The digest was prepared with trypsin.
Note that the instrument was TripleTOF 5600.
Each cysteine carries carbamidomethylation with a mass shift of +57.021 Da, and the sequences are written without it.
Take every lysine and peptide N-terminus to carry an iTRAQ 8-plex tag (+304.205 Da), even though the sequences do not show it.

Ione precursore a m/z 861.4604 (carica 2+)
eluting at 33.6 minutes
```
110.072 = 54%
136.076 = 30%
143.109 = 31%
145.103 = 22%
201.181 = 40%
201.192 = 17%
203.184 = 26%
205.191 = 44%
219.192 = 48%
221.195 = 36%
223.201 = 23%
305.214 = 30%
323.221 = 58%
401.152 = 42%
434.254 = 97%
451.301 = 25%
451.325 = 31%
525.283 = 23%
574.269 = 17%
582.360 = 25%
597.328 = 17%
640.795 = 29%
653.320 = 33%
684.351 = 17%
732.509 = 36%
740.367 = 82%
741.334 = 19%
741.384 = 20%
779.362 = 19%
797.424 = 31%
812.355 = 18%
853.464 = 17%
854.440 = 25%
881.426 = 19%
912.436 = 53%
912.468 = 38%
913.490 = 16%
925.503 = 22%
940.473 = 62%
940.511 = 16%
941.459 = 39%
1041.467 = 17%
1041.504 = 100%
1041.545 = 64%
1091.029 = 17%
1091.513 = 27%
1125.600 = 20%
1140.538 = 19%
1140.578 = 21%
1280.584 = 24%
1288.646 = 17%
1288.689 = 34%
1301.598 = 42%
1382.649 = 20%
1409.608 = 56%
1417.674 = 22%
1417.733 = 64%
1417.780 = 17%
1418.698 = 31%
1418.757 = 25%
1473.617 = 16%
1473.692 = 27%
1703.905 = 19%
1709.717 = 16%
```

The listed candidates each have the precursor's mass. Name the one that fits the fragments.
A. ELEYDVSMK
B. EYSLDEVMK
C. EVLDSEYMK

It is B, EYSLDEVMK. A count of matched b and y ions gives 5 for A, 12 for B and 5 for C.

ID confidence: 99%
Peak identities: 136.076 Imm-Y | 305.214 whole tag | 434.254 b1 | 451.325 y1 | 582.360 y2 | 597.328 b2 | 684.351 b3 | 797.424 b4 | 912.468 b5 | 925.503 y5 | 1041.504 b6 | 1125.600 y7 | 1140.578 b7 | 1288.689 y8